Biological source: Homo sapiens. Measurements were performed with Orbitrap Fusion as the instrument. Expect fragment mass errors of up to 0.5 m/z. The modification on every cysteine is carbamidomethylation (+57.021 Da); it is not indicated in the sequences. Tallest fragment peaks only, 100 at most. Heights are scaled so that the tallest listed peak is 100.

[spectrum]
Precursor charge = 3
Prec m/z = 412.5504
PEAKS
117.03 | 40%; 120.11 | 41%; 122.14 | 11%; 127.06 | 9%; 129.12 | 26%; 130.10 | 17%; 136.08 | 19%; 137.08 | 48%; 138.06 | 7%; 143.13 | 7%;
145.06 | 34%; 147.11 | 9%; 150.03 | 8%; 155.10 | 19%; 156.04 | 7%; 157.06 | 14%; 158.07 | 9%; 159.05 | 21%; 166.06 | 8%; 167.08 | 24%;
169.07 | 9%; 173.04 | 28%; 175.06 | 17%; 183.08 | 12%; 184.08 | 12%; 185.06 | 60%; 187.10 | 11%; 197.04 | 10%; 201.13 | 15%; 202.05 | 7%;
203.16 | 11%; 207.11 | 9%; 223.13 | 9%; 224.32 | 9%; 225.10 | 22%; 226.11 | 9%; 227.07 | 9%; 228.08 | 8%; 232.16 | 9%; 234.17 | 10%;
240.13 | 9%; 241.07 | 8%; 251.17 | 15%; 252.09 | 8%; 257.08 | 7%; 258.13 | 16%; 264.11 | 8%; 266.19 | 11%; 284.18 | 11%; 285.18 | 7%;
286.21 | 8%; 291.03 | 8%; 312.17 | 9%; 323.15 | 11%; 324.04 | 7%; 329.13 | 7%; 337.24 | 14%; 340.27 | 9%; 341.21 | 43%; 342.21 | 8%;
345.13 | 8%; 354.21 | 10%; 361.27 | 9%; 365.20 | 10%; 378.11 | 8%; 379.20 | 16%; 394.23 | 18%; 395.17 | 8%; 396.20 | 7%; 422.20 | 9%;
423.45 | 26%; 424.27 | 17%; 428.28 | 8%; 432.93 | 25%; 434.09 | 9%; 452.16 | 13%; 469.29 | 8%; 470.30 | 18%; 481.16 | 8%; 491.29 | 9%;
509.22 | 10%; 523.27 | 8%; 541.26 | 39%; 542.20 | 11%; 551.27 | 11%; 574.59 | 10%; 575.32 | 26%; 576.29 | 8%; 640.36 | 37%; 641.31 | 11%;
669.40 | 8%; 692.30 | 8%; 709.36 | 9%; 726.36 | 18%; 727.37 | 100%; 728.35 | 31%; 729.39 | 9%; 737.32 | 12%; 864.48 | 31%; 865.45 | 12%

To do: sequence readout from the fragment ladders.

The uncharged mass of the precursor at m/z 412.5504 (3+) is 1234.629 Da.

y ions: C-terminus first, starting mass water plus a proton (19.018):
y(n) 185.06: +166.04 = a stretch that the mass alone does not identify
y(n) 284.18: +99.12 = V
y(n) 341.21: +57.03 = G
y(n) 470.30: +129.09 = E
y(n) 541.26: +70.96 = A
y(n) 640.36: +99.10 = V
y(n) 727.37: +87.01 = S
y(n) 864.48: +137.11 = H
Remaining mass between the last y ion and MH+: 371.16 = a stretch that the mass alone does not identify

b series, read from the N-terminus, starting from a proton (1.007):
b2 145.06: +144.05 = a mass that would fit G + S
b(n) 509.22: +364.16 = a stretch that the mass alone does not identify

Between the cleavages of b 145.06 and y 864.48, by the precursor mass: 227.10 = a mass that would fit A + R, or K/Q + V, or L/I + N

So far the sequence reads [144.05 Da][227.10 Da]HSVAEGV[166.04 Da], with masses in place of the unread parts.

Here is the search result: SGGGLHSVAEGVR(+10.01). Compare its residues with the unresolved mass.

144.05 = SG (calculated 144.053)
227.10 = GGL (calculated 227.127)
166.04 = R(+10.01) (calculated 166.109)
Calculated mass 1234.629 Da; observed 1234.629 Da.

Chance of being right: 99%
Marked peaks: {"727.37": "y7", "185.06": "y1", "341.21": "y3", "117.03": "a2", "541.26": "y5", "640.36": "y6", "145.06": "b2", "864.48": "y8", "728.35": "y7 13C", "432.93": "y8++", "167.08": "y1-H2O", "470.30": "y4", "865.45": "y8 13C", "266.19": "y2-H2O", "542.20": "y5 13C", "284.18": "y2", "323.15": "y3-H2O", "641.31": "y6 13C", "354.21": "b5-H2O", "509.22": "b6", "127.06": "b2-H2O", "523.27": "y5-H2O"}